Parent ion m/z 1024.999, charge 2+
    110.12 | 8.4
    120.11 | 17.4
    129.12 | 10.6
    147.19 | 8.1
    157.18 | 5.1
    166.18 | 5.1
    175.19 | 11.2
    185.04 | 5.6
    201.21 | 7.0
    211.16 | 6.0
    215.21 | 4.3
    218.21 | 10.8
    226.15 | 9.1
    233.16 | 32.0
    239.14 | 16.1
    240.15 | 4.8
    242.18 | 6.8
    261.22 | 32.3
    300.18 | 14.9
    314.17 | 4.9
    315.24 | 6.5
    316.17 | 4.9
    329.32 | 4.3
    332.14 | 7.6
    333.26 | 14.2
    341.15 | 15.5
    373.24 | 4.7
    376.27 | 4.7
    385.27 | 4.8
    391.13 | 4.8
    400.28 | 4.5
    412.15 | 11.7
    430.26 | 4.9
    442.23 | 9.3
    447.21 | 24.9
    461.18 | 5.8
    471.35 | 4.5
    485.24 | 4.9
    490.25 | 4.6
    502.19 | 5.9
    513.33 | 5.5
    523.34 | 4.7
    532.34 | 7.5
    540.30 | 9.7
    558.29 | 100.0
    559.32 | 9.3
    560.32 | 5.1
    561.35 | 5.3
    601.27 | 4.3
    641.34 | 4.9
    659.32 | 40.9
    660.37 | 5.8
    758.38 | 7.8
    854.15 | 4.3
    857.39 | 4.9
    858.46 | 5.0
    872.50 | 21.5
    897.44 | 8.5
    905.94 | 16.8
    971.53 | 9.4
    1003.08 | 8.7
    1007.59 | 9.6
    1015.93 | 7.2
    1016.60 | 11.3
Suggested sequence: FLADIQNM(ox)EVNVTPQDAK, 99%
Modified residues: oxidation on M8 | Elemental formula: C88H141N23O31S | Explained intensity: 55% | Bond coverage: 13 of 17
Annotation: y5 at 558.29, y6 at 659.32, b2 at 261.22, a2 at 233.16, b4 at 447.21, y8 at 872.50, y3 at 333.26, y2 at 218.21, y1-H2O at 129.12, y5-H2O at 540.30, y9 at 971.53, y5 iso1 at 559.32, y1 at 147.19, y7 at 758.38, b3 at 332.14, a5 at 532.34, y2-NH3 at 201.21, y4 at 461.18, b5 at 560.32, y6-H2O at 641.34, b3-H2O at 314.17, b4-NH3 at 430.26

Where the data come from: Conditions of this sample: organism: Salmonella enterica serovar Typhimurium; material: cells; medium: M9CA medium with glucose. Digested with trypsin. MS instrument: Orbitrap Fusion Lumos. Fragments were measured at unit resolution, so match them within 0.5 m/z.